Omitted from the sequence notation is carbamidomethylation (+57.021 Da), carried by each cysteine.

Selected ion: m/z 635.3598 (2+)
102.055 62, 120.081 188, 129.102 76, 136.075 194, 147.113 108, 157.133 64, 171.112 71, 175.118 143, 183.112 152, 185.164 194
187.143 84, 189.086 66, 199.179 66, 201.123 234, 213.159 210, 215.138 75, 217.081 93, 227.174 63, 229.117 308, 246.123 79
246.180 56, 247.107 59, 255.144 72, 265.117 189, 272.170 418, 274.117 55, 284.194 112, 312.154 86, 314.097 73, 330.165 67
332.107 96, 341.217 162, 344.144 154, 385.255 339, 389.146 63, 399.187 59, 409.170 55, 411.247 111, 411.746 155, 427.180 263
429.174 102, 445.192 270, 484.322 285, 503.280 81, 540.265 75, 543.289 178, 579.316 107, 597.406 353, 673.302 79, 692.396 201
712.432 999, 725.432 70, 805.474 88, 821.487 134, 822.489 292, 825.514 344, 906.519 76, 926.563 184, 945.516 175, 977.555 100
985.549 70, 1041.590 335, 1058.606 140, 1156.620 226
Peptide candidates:
1) LDDTIDLVIPR - fairly high
Precursor error: +5.8 ppm
Share of listed intensity explained: 60%
Backbone bonds with an ion: 10 of 10
Precursor neutral mass: 1268.705 Da
Order not shown by the fragments: none
Fragment assignments: y1 175.118, LV-CO internal 185.164, TI-CO internal 187.143, DT-CO internal 189.086, a2 201.123, LV internal 213.159, TI internal 215.138, DT internal 217.081, b2 229.117, y2-NH3 255.144, y2 272.170, DTI-H2O internal 312.154, DDT-H2O internal 314.097, DTI internal 330.165, DDT internal 332.107, b3 344.144, y3 385.255, b4-H2O 427.180, b4 445.192, y4 484.322, b5-H2O 540.265, y5 597.406, b6 673.302, y6 712.432, y7 825.514, y8 926.563, y9 1041.590, y10 1156.620

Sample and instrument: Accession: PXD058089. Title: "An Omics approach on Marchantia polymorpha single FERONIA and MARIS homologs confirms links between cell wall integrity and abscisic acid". The sample material stems from Marchantia polymorpha. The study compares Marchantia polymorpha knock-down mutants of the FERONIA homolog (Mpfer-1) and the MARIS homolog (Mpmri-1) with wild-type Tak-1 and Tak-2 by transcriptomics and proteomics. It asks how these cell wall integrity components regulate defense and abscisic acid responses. Recorded for this sample: run type: fraction series; material: thallus with rhizoids; pooled conditions: Tak-1, Tak-2, Mpfer-1, Mpmri-1; extract: strong cation exchange fractionation; fraction: SCX fraction 6. Cleaved with trypsin. The spectra come from Q Exactive Plus, and fragmentation was by HCD.